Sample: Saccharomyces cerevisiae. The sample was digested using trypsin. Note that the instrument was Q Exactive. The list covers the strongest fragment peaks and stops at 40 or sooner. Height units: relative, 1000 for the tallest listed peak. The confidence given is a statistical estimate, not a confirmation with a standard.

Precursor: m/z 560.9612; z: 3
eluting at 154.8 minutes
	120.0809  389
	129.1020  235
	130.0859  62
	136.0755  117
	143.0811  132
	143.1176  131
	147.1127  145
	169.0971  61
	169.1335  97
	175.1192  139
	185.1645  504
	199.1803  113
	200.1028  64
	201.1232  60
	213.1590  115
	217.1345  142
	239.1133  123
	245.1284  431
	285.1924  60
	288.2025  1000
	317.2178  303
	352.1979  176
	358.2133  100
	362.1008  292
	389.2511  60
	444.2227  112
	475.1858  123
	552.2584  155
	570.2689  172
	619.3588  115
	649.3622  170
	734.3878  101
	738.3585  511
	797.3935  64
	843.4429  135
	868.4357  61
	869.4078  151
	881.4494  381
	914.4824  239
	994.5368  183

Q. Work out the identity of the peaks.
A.
147.1127 y1 +K
389.2511 y3 +NK
619.3588 y5 +MV
734.3878 y6 +D
881.4494 y7 +F
994.5368 y8 +L
213.1590 b2 +VI
129.1020 y1-H2O
130.0859 y1-NH3
185.1645 a2
362.1008 int(MDD)
475.1858 int(IMDD)
120.0809 Imm-F

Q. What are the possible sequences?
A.
- VIMDDLLFDMVNKK (99%)

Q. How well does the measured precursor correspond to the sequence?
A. Calculation gives m/z 560.9615, hence an error of -0.5 ppm.

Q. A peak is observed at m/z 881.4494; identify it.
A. The signal at m/z 881.4494 corresponds to y7, namely the last 7 residues (FDMVNKK), charge 1+.